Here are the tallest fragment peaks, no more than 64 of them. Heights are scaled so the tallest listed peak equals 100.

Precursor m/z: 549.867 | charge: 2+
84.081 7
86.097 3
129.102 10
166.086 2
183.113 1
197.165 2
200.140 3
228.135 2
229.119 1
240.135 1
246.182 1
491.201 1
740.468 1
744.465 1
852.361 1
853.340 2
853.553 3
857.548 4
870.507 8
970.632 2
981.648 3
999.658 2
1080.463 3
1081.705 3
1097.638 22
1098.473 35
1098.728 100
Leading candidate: KILKELQKV
Match probability: 90%
PTMs: none
Molecular formula: C51H95N13O13
Monoisotopic mass: 1097.7172 Da
Share of listed intensity explained: 55%
Bond coverage: 5 of 8
Neutral mass: 1097.719 Da
Peak labels: 84.081 [imm K-NH3] | 86.097 [imm L/I] | 246.182 [y2] | 744.465 [y6] | 853.553 [b7] | 857.548 [y7] | 970.632 [y8] | 981.648 [b8] | 1098.728 [precursor]

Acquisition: Sampled organism(s): Homo sapiens. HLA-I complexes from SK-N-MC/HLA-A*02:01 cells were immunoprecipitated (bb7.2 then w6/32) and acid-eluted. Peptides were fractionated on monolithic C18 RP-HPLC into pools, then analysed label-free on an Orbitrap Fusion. Experimental condition: run type: fraction series; strain: SK-N-MC expressing HLA-A*02:01; material: cells; health: Ewing sarcoma; treatment: untreated; extract: HLA class I peptides (bb7.2 immunoprecipitation); fraction: 7. The workflow contained no protease digestion step. The mass spectrometer used for acquisition was Orbitrap Fusion.